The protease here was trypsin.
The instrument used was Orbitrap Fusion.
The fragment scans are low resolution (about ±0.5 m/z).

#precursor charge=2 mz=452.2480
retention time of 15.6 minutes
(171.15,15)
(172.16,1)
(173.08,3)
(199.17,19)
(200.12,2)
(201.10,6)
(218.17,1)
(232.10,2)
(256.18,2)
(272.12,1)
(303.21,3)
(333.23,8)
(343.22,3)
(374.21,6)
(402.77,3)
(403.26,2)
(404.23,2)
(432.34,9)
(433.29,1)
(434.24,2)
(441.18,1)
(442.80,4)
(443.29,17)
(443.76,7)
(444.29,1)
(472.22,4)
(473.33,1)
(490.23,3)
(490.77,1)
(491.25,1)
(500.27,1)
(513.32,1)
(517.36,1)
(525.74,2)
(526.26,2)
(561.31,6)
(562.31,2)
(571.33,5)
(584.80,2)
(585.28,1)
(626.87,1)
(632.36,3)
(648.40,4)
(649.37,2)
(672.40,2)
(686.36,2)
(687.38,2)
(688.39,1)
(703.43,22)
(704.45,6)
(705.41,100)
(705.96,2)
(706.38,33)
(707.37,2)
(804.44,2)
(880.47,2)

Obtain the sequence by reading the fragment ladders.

The precursor has m/z 452.2480 and charge 2+, which gives a neutral mass of 902.481 Da.

With water plus a proton (19.018) as the starting point, the y ladder from the C-terminus reads:
y2 232.10: +213.08 = a gap (could be G + R, or N + V, in either order)
y3 333.23: +101.13 = T
y4 432.34: +99.11 = V
y5 561.31: +128.97 = E
y6 648.40: +87.09 = S
y7 705.41: +57.01 = G
y8 804.44: +99.03 = V
Taking the last y ion from MH+ leaves 99.05 = V

Stepping through the b ions from the N-terminus, beginning from a proton (1.007):
b2 199.17: +198.16 = a gap (could be P + T, or V + V, in either order)
b4 343.22: +144.05 = a gap (could be G + S, in either order)
b5 472.22: +129.00 = E
b6 571.33: +99.11 = V
Remaining mass between the last b ion and MH+ - H2O: 314.15 = a gap (could be K/Q + W, in either order)

What the steps support is VVGSEVT(213.08 Da); they leave the rest open.

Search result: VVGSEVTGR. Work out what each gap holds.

GR weighs 213.123, for the gap of 213.08.
Total: 902.482 Da calculated, 902.481 Da from the precursor.

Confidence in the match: 99%
Fragment assignments: y7 at 705.41 | b2 at 199.17 | p-18^2 at 443.29 | a2 at 171.15 | y4 at 432.34 | y3 at 333.23 | y5 at 561.31 | b6 at 571.33 | b5 at 472.22 | y6 at 648.40 | b4 at 343.22 | y8^2 at 402.77 | y8 at 804.44 | y7-18 at 687.38 | y2 at 232.10 | y5+i at 562.31 | y6+i at 649.37 | b5+i at 473.33 | y4+i at 433.29